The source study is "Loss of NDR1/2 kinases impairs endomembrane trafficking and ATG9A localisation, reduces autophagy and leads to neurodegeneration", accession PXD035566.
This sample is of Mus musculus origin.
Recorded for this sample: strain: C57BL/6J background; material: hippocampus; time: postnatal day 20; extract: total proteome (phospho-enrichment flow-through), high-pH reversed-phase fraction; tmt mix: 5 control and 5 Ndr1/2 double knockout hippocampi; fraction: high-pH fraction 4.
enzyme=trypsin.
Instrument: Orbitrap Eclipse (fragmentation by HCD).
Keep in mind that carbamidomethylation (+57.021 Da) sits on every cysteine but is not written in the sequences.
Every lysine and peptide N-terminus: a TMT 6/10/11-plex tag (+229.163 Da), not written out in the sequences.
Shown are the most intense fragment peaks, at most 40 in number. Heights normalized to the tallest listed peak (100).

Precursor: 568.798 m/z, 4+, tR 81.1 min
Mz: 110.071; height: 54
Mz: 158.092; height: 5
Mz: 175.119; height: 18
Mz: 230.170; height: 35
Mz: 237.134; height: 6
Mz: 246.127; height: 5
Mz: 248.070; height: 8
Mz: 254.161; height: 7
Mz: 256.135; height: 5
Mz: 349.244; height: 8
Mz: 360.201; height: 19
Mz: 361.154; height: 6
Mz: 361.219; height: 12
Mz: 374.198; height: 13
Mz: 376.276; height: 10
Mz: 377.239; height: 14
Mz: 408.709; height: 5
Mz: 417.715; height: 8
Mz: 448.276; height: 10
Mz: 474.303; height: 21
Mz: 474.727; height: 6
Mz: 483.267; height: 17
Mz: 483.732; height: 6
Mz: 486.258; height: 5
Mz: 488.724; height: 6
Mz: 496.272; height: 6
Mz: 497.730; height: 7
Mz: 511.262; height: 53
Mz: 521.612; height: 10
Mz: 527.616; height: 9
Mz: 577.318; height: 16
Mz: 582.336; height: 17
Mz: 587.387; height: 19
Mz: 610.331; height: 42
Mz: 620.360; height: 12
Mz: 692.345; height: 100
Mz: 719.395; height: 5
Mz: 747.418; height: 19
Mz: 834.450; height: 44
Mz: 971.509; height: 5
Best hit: FAEDPRQEVHSCLLSVR (0.99)
Modifications: only the fixed ones
Elemental formula: C95[13C]4H159N28[15N]O30S
Matched intensity: 77%
Bond coverage: 11 of 16
Protein's organism: Mus musculus
Order taken from the database: P5-V9, S15-V16
Annotated peaks:
  175.119 y1
  361.219 y3
  474.303 y4
  587.387 y5
  747.418 y6
  834.450 y7
  971.509 y8
  486.258 y8^2
  527.616 y13^3
  377.239 b1
  448.276 b2
  577.318 b3
  692.345 b4
  158.092 y1-NH3
  349.244 a1
  237.134 int(VH)
  248.070 int(SC)
  254.161 int(PR)
  361.154 int(SCL)
  511.262 int(PRQE)
  610.331 int(PRQEV)
  110.071 imm(H)
  230.170 whole tag